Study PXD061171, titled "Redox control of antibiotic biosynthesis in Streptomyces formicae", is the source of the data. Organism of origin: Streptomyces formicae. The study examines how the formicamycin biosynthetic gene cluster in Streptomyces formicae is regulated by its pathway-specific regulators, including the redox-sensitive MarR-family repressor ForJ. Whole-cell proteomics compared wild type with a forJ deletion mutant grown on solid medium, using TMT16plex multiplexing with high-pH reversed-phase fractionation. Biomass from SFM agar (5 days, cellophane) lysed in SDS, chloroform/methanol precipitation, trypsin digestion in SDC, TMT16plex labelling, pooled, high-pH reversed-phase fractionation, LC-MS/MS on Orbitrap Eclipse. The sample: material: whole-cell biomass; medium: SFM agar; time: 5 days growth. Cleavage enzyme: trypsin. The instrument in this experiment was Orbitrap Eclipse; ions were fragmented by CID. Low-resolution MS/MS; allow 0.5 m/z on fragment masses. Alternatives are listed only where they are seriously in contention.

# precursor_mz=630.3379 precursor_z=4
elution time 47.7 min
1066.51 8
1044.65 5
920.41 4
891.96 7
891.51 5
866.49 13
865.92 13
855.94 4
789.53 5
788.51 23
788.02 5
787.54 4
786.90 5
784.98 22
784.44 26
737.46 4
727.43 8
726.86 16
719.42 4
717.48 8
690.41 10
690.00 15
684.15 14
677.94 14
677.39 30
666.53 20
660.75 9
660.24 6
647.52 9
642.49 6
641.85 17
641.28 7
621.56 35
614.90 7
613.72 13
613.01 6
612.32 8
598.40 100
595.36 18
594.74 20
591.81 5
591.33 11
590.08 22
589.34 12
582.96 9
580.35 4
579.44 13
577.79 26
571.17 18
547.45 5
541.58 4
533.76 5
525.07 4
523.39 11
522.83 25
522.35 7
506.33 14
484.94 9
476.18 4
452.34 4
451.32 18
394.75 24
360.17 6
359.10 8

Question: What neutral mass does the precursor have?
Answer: With 1.00728 as the proton mass, (m/z − 1.00728) × 4 = 2517.322 Da.

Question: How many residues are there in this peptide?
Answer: The peptide is 17 residues long.

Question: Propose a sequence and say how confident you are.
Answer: (tmtpro)-NSPNAYDVATHPENK(tmtpro)PR
Estimated confidence: very strong

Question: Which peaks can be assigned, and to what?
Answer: 1044.65 y6 | 522.83 y6++ | 641.85 y8++ +TH | 677.39 y9++ +A | 726.86 y10++ +V | 784.44 y11++ +D | 865.92 y12++ +Y | 577.79 y12+++ | 506.33 b2 +(tmtpro)-NS | 717.48 b4 +PN | 788.51 b5 +A | 1066.51 b7 +YD | 789.53 b5 isotope

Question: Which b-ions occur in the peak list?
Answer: b2, b4, b5 and b7.

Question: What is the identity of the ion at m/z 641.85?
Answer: The ion at m/z 641.85 is y8++, corresponding to the last 8 residues (THPENKPR), charge 2+.

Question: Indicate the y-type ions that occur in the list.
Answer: y6, y8, y9, y10, y11 and y12.